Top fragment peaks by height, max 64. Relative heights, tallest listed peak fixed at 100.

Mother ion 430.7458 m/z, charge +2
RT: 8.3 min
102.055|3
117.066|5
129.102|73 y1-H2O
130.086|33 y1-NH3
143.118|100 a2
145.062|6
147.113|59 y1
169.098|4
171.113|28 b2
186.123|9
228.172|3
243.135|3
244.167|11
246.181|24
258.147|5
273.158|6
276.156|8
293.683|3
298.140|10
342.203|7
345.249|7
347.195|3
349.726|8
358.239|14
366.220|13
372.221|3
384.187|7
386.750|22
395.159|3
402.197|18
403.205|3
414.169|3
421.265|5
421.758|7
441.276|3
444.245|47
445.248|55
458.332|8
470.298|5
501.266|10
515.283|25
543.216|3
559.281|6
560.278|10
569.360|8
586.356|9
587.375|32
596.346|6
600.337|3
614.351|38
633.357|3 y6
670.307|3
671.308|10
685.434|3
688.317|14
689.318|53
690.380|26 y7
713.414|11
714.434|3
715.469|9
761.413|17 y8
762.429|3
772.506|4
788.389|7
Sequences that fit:
#1 VAGGSTQLK: 0.95
Modifications: none
Molecular formula: C36H65N11O13
Intensity explained: 36%
Source protein: Carboxyl-terminal protease (Amuc_1631, B2UM07)
Residues: 547-555
Taxon: Akkermansia muciniphila
Observed mass: 859.477 Da
Order not shown by the fragments: G4-L8
Apparently also in the isolation window: SGKEIVVK (2+, m/z 430.27): b2 145.06, y2 246.18, b3 273.16, y3 345.25, b4 402.20, y4 458.33, b5 515.28, y5 587.38, b6 614.35, b7 713.41, y6 715.47

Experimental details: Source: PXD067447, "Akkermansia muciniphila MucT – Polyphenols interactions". Taxonomy: Akkermansia muciniphila ATCC BAA-835. The sample: strain: MucT (ATCC BAA-835); material: cells; medium: basal medium; treatment: vehicle control; time: 21 h. Peptides were generated by digestion with trypsin. The fragmentation method was HCD, and the measurements were made on Orbitrap Exploris 480.